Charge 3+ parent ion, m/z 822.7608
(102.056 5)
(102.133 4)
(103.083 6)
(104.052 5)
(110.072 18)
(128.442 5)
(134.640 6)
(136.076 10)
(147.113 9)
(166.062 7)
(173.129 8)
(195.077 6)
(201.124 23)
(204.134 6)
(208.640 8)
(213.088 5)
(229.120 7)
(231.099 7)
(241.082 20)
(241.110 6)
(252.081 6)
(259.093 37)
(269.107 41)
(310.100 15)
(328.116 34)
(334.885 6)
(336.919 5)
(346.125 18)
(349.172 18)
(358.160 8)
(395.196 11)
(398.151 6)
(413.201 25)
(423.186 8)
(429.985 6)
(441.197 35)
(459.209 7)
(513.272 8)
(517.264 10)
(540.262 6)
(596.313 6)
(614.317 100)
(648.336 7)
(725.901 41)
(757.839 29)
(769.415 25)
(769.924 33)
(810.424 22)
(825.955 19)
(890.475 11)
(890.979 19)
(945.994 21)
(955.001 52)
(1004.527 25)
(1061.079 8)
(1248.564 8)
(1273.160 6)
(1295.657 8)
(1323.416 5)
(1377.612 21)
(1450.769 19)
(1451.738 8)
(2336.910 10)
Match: EESLVEELSPASEKKPVPPSEGK (confidence 99%)
Modified residues: none | Elemental formula: C107H176N26O40 | Theoretical neutral mass: 2465.2537 Da | Precursor error: +2.8 ppm | Intensity explained: 65% | Backbone bonds with an ion: 13 of 22 | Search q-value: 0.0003 | Protein match: Bcl-2-like protein 13 (BCL2L13, Q9BXK5) | Organism: Homo sapiens | Observed mass: 2465.261 Da | Order not shown by the fragments: P10-K15, P16-V17, P19-E21
Matched peaks: {"614.317": "y6", "955.001": "y18 2+", "725.901": "y14 2+", "259.093": "b2", "441.197": "b4-H2O", "328.116": "b3-H2O", "769.924": "y15 2+ isotope", "1004.527": "y19 2+", "769.415": "y15 2+", "201.124": "SL internal", "810.424": "y8", "945.994": "y18-H2O 2+", "241.082": "b2-H2O", "825.955": "y16 2+", "890.979": "y17 2+ isotope", "1450.769": "y14", "346.125": "b3", "890.475": "y17 2+", "517.264": "y5", "147.113": "y1", "173.129": "SL-CO internal", "1061.079": "y20 2+", "358.160": "VEE internal", "459.209": "b4", "229.120": "VE internal", "231.099": "a2", "596.313": "y6-H2O", "204.134": "y2", "540.262": "b5-H2O", "102.056": "a1"}

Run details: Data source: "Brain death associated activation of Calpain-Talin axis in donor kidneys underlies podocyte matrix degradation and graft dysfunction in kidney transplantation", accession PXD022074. The sample analysed here came from Homo sapiens. Conditions of this sample: run type: fraction series; material: kidney cortex biopsy, pooled; fraction: gel slice 10. Peptides were produced with trypsin as the protease. MS used: Q Exactive HF.